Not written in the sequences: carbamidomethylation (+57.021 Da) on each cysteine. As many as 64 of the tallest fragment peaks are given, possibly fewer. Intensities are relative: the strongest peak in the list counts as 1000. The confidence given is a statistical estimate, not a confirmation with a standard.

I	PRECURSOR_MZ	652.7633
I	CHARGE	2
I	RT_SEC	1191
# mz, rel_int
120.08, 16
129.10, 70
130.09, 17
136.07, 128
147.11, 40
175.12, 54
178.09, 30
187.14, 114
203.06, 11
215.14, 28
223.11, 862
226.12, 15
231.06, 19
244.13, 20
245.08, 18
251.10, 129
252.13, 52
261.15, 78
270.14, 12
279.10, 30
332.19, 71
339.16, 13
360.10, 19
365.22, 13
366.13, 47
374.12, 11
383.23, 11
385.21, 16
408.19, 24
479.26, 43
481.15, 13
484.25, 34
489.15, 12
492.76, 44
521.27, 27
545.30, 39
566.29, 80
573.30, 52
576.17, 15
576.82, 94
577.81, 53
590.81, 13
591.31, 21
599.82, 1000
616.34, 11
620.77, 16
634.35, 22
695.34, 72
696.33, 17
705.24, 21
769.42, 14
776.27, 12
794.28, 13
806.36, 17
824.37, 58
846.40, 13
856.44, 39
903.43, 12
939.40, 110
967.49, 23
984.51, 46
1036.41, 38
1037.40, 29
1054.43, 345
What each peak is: 120.08 is Imm-F | 129.10 is y1-H2O+ | 130.09 is y1-NH3+ | 136.07 is Imm-Y | 147.11 is y1+ | 203.06 is int. DD-CO | 223.11 is a2+ | 231.06 is int. DD | 244.13 is y2-NH3+ | 245.08 is int. DE | 251.10 is b2+ | 261.15 is y2+ | 279.10 is int. YD | 332.19 is y3+ | 339.16 is y6-H2O++ | 360.10 is int. DDE | 366.13 is b3+ | 374.12 is int. DEE | 479.26 is y4+ | 481.15 is b4+ | 566.29 is y5+ | 695.34 is y6+ | 806.36 is y7-H2O+ | 824.37 is y7+ | 939.40 is y8+ | 1036.41 is y9-H2O+ | 1037.40 is y9-NH3+ | 1054.43 is y9+
Assignment: SYDDEESFANK [good]
Formula: C55H77N13O24 | Theoretical neutral mass: 1303.5204 Da | Error: -6.4 ppm | Bond coverage: 9 of 10 | Species: Caenorhabditis elegans | Residues whose order the peaks leave open: S1-Y2

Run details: The sample comes from Caenorhabditis elegans. Proteolysis was carried out with trypsin. Measured on Orbitrap Exploris 480 (HCD).